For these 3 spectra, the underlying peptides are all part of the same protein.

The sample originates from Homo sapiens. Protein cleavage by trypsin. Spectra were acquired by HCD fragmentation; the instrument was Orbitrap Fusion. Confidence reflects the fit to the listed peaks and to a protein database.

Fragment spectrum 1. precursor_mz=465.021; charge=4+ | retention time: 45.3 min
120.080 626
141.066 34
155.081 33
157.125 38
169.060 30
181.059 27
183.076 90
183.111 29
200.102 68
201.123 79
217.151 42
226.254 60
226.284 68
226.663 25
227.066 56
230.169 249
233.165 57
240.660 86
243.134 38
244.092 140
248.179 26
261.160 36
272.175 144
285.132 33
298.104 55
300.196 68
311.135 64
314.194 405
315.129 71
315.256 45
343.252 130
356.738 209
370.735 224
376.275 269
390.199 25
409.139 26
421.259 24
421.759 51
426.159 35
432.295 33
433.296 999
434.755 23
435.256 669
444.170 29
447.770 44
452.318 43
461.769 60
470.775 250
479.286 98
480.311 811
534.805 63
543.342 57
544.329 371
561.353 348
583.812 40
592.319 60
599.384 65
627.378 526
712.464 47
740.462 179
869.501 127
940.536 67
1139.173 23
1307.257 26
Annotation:
120.08 imm(F)
200.10 int. AQ
217.15 y2^2+
230.17 intact tag
233.17 int. FI-28
240.66 b2^2+
243.13 int. IE
244.09 int. QD
261.16 int. FI
285.13 int. HF
314.19 b3^2+
315.13 int. AQD
315.26 a1
343.25 b1
370.74 b4^2+
376.28 y1
390.20 int. FIE
433.30 y2
435.26 b5^2+
444.17 int. EAQD
452.32 a2
461.77 b6-18^2+
470.78 b6^2+
480.31 b2
534.81 b7^2+
543.34 y3-18
544.33 y3-17
561.35 y3
592.32 b8^2+
599.38 a3
627.38 b3
712.46 a4
740.46 b4
869.50 b5
940.54 b6
Leading candidate: [+229.1629]-IHFIEAQDLQGK[+229.1629]
Estimated probability: 0.99

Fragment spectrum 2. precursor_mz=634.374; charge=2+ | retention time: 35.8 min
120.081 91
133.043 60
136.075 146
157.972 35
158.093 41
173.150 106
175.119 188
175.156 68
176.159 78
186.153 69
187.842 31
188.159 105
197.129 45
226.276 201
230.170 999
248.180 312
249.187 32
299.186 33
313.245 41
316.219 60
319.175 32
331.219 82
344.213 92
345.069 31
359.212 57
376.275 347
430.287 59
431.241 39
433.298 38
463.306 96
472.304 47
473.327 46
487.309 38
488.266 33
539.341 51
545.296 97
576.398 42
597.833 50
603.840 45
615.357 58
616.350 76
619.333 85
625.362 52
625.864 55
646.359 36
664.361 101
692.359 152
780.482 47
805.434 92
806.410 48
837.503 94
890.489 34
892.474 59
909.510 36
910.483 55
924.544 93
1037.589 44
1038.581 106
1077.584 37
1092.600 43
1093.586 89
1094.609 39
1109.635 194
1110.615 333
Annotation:
120.08 imm(F)
230.17 intact tag
316.22 a1
344.21 b1
376.28 y1
431.24 b2
463.31 y2
488.27 b3
545.30 b4
576.40 y3
625.36 prec-18^2+
625.86 prec-17^2+
664.36 a5
692.36 b5
780.48 y5
805.43 b6
837.50 y6
892.47 b7
924.54 y7
Leading candidate: [+229.1629]-NSGGFLSK[+229.1629]
Estimated probability: 0.99

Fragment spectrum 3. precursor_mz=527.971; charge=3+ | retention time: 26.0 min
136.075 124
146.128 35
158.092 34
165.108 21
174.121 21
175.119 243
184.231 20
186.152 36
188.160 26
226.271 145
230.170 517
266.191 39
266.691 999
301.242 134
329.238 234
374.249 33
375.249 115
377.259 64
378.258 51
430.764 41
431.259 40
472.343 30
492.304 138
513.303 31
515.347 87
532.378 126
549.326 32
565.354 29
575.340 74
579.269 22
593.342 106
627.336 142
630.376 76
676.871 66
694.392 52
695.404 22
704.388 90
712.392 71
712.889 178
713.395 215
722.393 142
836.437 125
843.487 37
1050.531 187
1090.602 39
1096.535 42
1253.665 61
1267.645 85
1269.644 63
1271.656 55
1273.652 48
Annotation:
136.08 imm(Y)
158.09 y1-17
175.12 y1
230.17 intact tag
266.69 y2^2+
301.24 a1
329.24 b1
430.76 y5^2+
492.30 b2
515.35 y2-17
532.38 y2
565.35 a3
575.34 b3-18
593.34 b3
627.34 y8^2+
630.38 y3-17
694.39 a4
695.40 b8-18^2+
704.39 b8^2+
722.39 b4
836.44 b5
843.49 y5-17
1050.53 b7
1090.60 y7
1253.67 y8
Leading candidate: [+229.1629]-VYTENVDK[+229.1629]R
Estimated probability: 0.99

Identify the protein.
Extended synaptotagmin-2 (ESYT2, A0FGR8).

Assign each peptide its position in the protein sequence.
VYTENVDKR (254-262), IHFIEAQDLQGK (389-400), NSGGFLSK (876-883).

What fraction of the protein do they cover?
They account for 29 of the protein's 921 residues (3%).